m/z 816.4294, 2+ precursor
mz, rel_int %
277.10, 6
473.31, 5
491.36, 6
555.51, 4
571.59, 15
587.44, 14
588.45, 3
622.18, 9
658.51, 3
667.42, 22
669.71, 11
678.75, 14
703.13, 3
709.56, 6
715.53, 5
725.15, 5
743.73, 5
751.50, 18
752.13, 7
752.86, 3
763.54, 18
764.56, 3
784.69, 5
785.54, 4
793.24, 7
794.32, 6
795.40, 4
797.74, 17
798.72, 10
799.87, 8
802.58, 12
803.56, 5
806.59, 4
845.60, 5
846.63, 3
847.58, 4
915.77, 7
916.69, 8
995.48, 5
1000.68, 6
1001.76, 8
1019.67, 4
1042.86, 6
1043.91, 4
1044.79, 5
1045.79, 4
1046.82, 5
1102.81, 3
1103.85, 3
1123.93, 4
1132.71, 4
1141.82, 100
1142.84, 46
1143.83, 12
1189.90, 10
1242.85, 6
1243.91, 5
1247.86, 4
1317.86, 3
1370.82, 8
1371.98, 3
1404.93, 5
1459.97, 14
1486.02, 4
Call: FELTPELSKPEVDK [confident]
Modified residues: none | Molecular formula: C74H118N16O25 | Calculated monoisotopic mass: 1630.8454 Da | Precursor mass error: -0.7 ppm | Explained intensity: 41% | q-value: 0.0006 | Neutral mass: 1630.844 Da | Stretches of unproven order: F1-E2, P10-V12
What each peak is: 277.10 is b2 | 491.36 is b4 | 571.59 is y10^2 | 587.44 is y5 | 588.45 is b5 | 622.18 is y11^2 | 669.71 is y12-H2O^2 | 678.75 is y12^2 | 715.53 is y6 | 802.58 is y7 | 803.56 is y7+i | 915.77 is y8 | 1044.79 is y9 | 1141.82 is y10 | 1242.85 is y11 | 1243.91 is y11+i | 1370.82 is b12 | 1371.98 is b12+i | 1486.02 is b13

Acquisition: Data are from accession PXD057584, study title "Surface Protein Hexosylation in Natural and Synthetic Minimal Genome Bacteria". Species in the dataset: Mycoplasmoides genitalium G37 and Mycoplasma mycoides subsp. capri str. GM12. Sample conditions: strain: JCVI-Syn3A; material: membrane-enriched cell fraction; genotype: synthetic minimal genome; medium: SP4 medium with 3 mg/mL maltose; time: stationary phase; extract: trypsin/Lys-C digest, C18 cleanup. The digest was prepared with trypsin. The mass spectrometer used for acquisition was LTQ Orbitrap Velos Pro. The fragment scans are low resolution (about ±0.5 m/z).